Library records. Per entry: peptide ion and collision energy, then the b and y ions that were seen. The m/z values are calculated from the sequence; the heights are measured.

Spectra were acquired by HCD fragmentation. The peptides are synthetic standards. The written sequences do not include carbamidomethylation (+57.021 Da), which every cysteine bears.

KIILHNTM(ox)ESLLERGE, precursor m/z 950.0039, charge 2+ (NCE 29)
[829.414]=1000 <y(14)++>; [605.413]=857 <b(5)>; [716.330]=857 <y(12)++>; [355.270]=714 <b(3)>;
[468.354]=714 <b(4)>; [1294.594]=714 <y(11)>; [803.426]=571 <y(7)>; [885.956]=571 <y(15)++>;
[932.468]=571 <y(8)>; [361.183]=429 <y(3)>; [772.872]=429 <y(13)++>; [1431.653]=429 <y(12)>;
[242.186]=286 <b(2)>; [490.226]=286 <y(4)>; [719.456]=286 <b(6)>; [1180.551]=286 <y(10)>;
[603.310]=143 <y(5)>; [1079.504]=143 <y(9)>

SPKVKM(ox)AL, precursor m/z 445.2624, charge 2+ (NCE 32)
[401.746]=1000 <y(7)++>; [705.433]=899 <y(6)>; [379.715]=646 <b(7)++>; [185.092]=607 <b(2)>;
[412.255]=583 <b(4)>; [132.102]=418 <y(1)>; [540.350]=405 <b(5)>; [577.338]=354 <y(5)>;
[203.139]=329 <y(2)>; [353.220]=329 <y(6)++>; [478.269]=304 <y(4)>; [344.197]=291 <b(6)++>;
[350.174]=291 <y(3)>; [313.187]=279 <b(3)>

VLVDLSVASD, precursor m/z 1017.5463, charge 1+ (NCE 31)
[427.255]=1000 <b(4)>; [213.160]=900 <b(2)>; [627.371]=470 <b(6)>; [540.339]=300 <b(5)>;
[312.228]=240 <b(3)>; [221.077]=110 <y(2)>; [292.114]=90 <y(3)>; [726.440]=70 <b(7)>;
[797.477]=70 <b(8)>

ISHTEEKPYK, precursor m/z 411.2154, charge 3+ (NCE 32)
[407.229]=1000 <y(3)>; [894.457]=510 <y(7)>; [559.777]=490 <y(9)++>; [310.176]=340 <y(2)>;
[147.113]=330 <y(1)>; [516.261]=320 <y(8)++>; [793.409]=150 <y(6)>; [664.366]=130 <y(5)>;
[535.324]=120 <y(4)>; [204.118]=100 <y(3)++>; [201.123]=80 <b(2)>; [338.182]=80 <b(3)>;
[447.732]=70 <y(7)++>; [439.230]=50 <b(4)>; [568.273]=50 <b(5)>; [697.315]=40 <b(6)>;
[332.687]=20 <y(5)++>